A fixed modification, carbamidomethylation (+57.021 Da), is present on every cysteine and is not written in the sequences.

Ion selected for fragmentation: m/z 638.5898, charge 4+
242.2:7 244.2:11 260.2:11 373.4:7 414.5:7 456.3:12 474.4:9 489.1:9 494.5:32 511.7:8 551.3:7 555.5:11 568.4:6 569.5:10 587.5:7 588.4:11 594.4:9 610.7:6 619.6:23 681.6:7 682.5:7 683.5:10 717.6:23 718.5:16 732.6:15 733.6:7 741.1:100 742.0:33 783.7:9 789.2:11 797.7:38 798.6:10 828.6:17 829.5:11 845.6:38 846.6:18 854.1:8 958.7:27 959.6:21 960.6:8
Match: GRKPFGHNQSQQDILQENTILK (0.99)
Mods: none; Formula: C110H179N35O35; Calculated mass: 2550.3303 Da; Matched intensity: 64%; Bonds covered: 11 of 21; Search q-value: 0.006; Observed mass: 2550.330 Da; Termini: one end was not made by the enzyme; Order taken from the database: G1-S10, L21-K22
Annotation: 242.2 [y2-18], 260.2 [y2], 373.4 [y3], 456.3 [b12^3+ or y4-18], 474.4 [y4], 494.5 [b13^3+], 555.5 [b10^2+], 568.4 [b5-18], 588.4 [y5], 619.6 [b11^2+], 683.5 [b12^2+], 717.6 [y6], 741.1 [b13^2+], 797.7 [b14^2+], 828.6 [y7-17], 845.6 [y7], 846.6 [y7 isotope], 854.1 [b15^2+], 958.7 [y8]

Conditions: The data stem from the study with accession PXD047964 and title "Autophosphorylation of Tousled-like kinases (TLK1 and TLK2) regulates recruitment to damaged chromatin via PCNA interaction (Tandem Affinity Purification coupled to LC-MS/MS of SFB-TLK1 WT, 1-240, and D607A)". Sample origin: Homo sapiens. Sample details: strain: HEK293T; material: cells; treatment: tandem affinity purification with SFB-TLK1 bait; extract: streptavidin and S-protein affinity purified complexes. Proteolysis was carried out with trypsin. Which instrument? Orbitrap Fusion Lumos. Low-resolution MS/MS; allow 0.5 m/z on fragment masses.